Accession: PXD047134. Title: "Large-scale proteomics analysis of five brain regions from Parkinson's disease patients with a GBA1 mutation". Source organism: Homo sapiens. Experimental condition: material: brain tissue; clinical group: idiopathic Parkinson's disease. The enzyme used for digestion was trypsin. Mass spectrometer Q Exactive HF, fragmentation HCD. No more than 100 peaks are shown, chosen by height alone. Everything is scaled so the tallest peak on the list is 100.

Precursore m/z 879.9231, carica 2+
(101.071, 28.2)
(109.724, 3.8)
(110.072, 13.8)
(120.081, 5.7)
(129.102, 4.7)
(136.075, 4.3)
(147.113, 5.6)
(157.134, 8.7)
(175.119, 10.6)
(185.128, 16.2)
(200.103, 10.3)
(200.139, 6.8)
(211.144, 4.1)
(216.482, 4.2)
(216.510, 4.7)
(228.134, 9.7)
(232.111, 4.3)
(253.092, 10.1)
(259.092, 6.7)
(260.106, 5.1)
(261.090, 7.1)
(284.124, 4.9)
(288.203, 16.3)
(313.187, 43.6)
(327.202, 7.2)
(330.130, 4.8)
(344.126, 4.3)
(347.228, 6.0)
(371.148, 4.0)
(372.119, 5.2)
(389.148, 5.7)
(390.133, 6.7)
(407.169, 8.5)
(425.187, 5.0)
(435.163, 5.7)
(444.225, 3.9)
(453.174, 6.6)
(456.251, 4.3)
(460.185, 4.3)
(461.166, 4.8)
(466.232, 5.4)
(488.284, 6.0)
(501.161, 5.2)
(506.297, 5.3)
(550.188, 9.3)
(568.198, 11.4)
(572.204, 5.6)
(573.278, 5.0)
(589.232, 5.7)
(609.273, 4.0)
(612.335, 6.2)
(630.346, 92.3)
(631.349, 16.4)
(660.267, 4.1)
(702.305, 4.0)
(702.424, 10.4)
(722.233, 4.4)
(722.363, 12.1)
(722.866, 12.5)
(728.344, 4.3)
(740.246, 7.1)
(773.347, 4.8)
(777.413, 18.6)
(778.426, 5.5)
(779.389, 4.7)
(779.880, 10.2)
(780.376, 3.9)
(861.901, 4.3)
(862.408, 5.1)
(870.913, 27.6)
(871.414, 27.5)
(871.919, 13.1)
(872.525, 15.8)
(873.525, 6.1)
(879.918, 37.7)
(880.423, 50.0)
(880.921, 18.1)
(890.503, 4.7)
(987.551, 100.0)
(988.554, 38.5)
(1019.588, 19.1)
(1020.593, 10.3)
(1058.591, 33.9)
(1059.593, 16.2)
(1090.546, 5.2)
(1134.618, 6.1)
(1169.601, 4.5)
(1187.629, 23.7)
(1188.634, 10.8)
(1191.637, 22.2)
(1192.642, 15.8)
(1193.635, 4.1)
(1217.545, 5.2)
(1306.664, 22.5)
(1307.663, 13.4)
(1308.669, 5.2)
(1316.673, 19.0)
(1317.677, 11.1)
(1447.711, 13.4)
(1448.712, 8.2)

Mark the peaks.
- immonium H, 110.072
- immonium F, 120.081
- y(1), 175.119
- y(2), 288.203
- b(4)-H2O, 435.163
- b(4), 453.174
- y(4), 488.284
- b(5)-H2O, 550.188
- b(5), 568.198
- y(6), 702.424
- b(7)-H2O, 722.233
- y(13)++, 722.363
- y(13)++ 13C, 722.866
- b(7), 740.246
- y(14)++, 779.880
- y(14)++ 13C, 780.376
- p-H2O++, 870.913
- p-H2O++ 13C, 871.414
- p-H2O++ 13C2, 871.919
- y(8), 872.525
- y(8) 13C, 873.525
- p++, 879.918
- p++ 13C, 880.423
- p++ 13C2, 880.921
- y(9), 1019.588
- y(9) 13C, 1020.593
- y(10), 1134.618
- y(11), 1191.637
- y(11) 13C, 1192.642
- y(11) 13C2, 1193.635
- y(12), 1306.664
- y(12) 13C, 1307.663
- y(12) 13C2, 1308.669

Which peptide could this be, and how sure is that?
EAN[+0.9840]HDGDFGITLAELR
Assignment confidence: very likely, 95%

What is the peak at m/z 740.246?
What appears at m/z 740.246 is b(7), namely the first 7 residues (EANHDGD), charge 1+.